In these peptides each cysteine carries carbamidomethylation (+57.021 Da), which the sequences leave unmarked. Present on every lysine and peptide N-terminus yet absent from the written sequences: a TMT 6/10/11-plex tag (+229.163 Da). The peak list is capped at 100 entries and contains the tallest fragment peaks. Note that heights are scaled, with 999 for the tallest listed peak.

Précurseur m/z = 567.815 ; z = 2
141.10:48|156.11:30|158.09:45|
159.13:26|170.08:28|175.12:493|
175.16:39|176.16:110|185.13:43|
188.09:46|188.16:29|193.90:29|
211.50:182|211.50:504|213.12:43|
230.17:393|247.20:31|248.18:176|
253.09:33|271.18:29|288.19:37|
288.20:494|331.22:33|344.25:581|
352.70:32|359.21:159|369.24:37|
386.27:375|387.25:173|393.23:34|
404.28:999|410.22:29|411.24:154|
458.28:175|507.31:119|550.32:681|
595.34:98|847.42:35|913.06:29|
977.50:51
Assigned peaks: 175.12 (y1) | 288.20 (y2) | 359.21 (b1) | 458.28 (b2) | 595.34 (b3) | 847.42 (b5) | 158.09 (y1-NH3) | 271.18 (y2-NH3) | 331.22 (a1) | 230.17 (intact tag)
Best candidate: EVHHDIR
Probability: 95%
Mods: only the fixed ones
Molecular formula: C46[13C]4H80N15[15N]O14
Calculated monoisotopic mass: 1133.6144 Da
Explained intensity: 29%
Cleavages seen: 5 of 6
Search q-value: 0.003
From protein: Coxsackievirus and adenovirus receptor homolog (Cxadr, P97792)
Residues: 272-278
Species: Mus musculus
Measured neutral mass: 1133.615 Da
Stretches of unproven order: H4-D5

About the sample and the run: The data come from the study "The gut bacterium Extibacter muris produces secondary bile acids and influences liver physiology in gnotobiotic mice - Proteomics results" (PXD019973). Organism of origin: Mus musculus. The sample: material: liver. The proteins were cleaved with trypsin. MS instrument: Q Exactive HF.